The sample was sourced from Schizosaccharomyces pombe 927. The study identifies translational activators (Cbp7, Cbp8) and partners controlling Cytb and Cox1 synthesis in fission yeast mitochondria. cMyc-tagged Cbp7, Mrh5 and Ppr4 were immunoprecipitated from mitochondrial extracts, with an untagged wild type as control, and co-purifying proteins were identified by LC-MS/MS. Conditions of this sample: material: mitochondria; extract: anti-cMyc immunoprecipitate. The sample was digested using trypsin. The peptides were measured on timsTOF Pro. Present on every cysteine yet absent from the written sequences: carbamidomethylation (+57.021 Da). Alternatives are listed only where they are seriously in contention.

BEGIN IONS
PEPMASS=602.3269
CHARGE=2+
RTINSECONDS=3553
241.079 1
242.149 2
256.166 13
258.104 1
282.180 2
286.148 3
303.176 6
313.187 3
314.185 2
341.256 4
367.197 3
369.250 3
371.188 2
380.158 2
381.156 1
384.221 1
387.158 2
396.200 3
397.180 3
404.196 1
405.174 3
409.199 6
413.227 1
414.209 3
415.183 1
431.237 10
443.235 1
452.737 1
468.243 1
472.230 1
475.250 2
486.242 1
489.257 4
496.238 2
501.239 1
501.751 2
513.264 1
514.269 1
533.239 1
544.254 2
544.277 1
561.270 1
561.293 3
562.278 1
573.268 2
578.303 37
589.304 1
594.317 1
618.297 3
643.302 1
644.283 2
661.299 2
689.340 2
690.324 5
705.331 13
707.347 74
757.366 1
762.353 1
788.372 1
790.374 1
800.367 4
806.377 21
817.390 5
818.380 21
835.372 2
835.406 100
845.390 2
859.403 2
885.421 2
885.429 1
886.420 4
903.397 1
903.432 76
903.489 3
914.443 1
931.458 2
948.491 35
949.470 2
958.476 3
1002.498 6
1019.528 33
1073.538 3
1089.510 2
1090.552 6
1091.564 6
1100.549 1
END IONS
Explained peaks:
* 303.176 = y2+
* 431.237 = y3+
* 578.303 = y4+
* 707.347 = y5+
* 835.406 = y6+
* 948.491 = y7+
* 1019.528 = y8+
* 256.166 = b3+
* 369.250 = b4+
* 286.148 = y2-NH3+
* 413.227 = y3-H2O+
* 414.209 = y3-NH3+
* 689.340 = y5-H2O+
* 690.324 = y5-NH3+
* 817.390 = y6-H2O+
* 818.380 = y6-NH3+
* 409.199 = y6-H2O++
* 931.458 = y7-NH3+
* 1002.498 = y8-NH3+
* 501.751 = y8-NH3++
* 1073.538 = y9-NH3+
* 341.256 = a4+
* 242.149 = int LQ
* 313.187 = int ALQ
* 405.174 = int QEF
* 533.239 = int QEFQ
Potential peptides:
1) LAALQEFQQR | 99%
Theoretical neutral mass: 1202.6408 Da
Mass error: -1.3 ppm
Share of listed intensity explained: 64%
Bond coverage: 7 of 9
Protein match: Uncharacterized membrane protein C757.15 (SPCC757.15, C6Y4C7)
Protein's organism: Schizosaccharomyces pombe
Observed mass: 1202.639 Da
Residues the ladder does not order: L1-A2, Q9-R10
Further peaks fit a co-eluting peptide: LSVPTSEWQR, 2+, precursor 601.81. Ions: y3+ 489.257, y4+ 618.297, y5+ 705.331, y6+ 806.377, y7+ 903.432